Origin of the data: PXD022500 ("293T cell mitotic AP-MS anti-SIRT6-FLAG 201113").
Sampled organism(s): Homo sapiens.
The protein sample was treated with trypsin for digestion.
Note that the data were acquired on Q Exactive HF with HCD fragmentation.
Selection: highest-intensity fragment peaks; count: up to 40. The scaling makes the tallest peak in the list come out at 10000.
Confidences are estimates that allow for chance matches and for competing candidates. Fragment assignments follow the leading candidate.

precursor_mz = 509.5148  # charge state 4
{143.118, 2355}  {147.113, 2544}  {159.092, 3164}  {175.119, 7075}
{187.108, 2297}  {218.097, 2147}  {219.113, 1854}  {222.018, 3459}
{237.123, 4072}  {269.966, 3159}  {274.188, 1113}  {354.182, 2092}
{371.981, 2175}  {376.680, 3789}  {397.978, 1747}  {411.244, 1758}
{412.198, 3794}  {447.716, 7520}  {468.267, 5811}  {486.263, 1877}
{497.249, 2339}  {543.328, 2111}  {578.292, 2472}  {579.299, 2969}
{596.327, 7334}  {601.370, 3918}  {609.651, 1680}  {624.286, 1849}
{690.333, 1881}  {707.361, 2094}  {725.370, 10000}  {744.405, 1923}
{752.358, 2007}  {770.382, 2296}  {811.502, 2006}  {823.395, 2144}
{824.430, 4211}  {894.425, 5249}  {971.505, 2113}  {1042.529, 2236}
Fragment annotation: 725.370 -> y(6) | 447.716 -> b(8)++ | 596.327 -> y(5) | 175.119 -> y(1) | 468.267 -> y(4) | 894.425 -> b(8) | 824.430 -> y(7) | 412.198 -> b(7)++ | 376.680 -> b(6)++ | 579.299 -> y(5)-NH3 | 497.249 -> b(9)++ | 1042.529 -> y(9) | 218.097 -> a(2) | 823.395 -> b(7) | 971.505 -> y(8) | 707.361 -> y(6)-H2O | 354.182 -> y(6)-H2O++ | 752.358 -> b(6) | 486.263 -> y(8)++ | 219.113 -> int. AF | 624.286 -> b(5) | 411.244 -> y(3) | 274.188 -> y(2)
Top candidate: [Carbamyl]-MAQHLQAAVAFVEQGHVR
Probability: 50%